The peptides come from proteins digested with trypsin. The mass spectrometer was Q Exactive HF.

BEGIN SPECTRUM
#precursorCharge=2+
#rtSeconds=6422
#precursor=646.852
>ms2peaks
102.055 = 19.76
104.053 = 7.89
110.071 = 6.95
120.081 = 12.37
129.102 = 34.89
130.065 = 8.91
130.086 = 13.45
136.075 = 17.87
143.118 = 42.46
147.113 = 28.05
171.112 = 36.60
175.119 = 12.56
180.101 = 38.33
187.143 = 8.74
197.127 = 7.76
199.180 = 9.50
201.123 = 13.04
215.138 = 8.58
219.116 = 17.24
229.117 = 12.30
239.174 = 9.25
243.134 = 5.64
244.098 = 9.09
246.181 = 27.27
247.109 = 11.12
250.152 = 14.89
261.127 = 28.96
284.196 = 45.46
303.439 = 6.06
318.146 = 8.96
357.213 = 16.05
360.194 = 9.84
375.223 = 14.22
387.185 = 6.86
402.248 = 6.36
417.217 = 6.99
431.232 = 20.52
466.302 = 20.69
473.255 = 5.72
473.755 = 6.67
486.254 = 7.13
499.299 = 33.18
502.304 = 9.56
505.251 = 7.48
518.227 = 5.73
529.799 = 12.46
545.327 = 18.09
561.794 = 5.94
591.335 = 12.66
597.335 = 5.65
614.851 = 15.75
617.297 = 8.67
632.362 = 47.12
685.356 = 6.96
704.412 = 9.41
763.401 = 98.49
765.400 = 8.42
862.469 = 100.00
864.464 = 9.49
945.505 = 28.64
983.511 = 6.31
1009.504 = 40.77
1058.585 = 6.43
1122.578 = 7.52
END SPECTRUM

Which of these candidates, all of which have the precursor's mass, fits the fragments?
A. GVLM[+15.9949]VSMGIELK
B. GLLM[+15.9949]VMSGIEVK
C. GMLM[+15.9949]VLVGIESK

Candidate B: GLLM[+15.9949]VMSGIEVK.

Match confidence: 99%
Ions assigned: 862.469 [y8], 763.401 [y7], 632.362 [y6], 284.196 [b3], 143.118 [a2], 1009.504 [y9], 171.112 [b2], 129.102 [y1-H2O], 261.127 [int. LM[+15.9949]], 945.505 [y9-CH4SO], 147.113 [y1], 246.181 [y2], 466.302 [b5-CH4SO], 431.232 [b4], 102.055 [imm E], 545.327 [y5], 219.116 [int. M[+15.9949]V-CO], 357.213 [y3-H2O], 614.851 [prec-CH4SO++], 375.223 [y3], 130.086 [y1-NH3], 201.123 [int. EV-CO], 529.799 [y10-CH4SO++], 229.117 [int. EV], 247.109 [int. M[+15.9949]V], 360.194 [int. LM[+15.9949]V], 318.146 [int. VMS], 215.138 [int. IE-CO], 104.053 [imm M], 1122.578 [y10], 505.251 [y9++], 387.185 [int. SGIE], 473.755 [y9-CH4SO++ isotope], 1058.585 [y10-CH4SO], 561.794 [y10++], 473.255 [y9-CH4SO++], 243.134 [int. IE]